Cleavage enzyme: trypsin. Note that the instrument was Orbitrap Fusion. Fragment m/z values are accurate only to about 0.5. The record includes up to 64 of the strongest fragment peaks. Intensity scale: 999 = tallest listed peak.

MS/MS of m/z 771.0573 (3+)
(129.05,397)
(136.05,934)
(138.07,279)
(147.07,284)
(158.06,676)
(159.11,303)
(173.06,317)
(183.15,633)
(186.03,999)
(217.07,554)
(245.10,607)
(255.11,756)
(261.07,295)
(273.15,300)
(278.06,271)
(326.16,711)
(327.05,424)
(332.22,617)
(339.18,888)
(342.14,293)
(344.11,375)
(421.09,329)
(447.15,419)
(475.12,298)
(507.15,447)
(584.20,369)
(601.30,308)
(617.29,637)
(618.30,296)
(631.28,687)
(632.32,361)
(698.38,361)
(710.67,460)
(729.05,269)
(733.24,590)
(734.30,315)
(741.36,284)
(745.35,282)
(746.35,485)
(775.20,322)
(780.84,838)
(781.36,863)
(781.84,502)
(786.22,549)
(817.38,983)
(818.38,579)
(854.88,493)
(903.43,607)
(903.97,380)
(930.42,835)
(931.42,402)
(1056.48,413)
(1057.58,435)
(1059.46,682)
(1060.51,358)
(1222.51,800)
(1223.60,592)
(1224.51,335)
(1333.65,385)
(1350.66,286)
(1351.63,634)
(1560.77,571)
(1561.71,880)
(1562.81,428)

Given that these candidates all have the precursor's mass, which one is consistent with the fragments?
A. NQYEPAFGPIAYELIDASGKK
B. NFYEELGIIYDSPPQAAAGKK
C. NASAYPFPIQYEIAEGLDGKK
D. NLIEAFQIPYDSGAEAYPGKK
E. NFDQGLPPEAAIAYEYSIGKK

C
Matching the b and y ions to the spectrum gives 5 for A, 5 for B, 19 for C, 3 for D and 4 for E.

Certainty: 99%
Annotated peaks: 129.05 = y1-H2O, 136.05 = imm Y, 138.07 = y2^2, 147.07 = y1, 158.06 = a2, 186.03 = b2, 245.10 = a3, 273.15 = b3, 332.22 = y3, 344.11 = b4, 447.15 = y4, 507.15 = b5, 617.29 = y6, 618.30 = y6 M+1, 733.24 = y20^3 or b7-H2O, 746.35 = y7, 781.36 = y14^2, 817.38 = y8, 818.38 = y8 M+1, 854.88 = y15^2, 903.43 = y16^2, 930.42 = y9, 931.42 = y9 M+1, 1059.46 = y10, 1060.51 = y10 M+1, 1222.51 = y11, 1223.60 = y11 M+1, 1350.66 = y12, 1560.77 = y14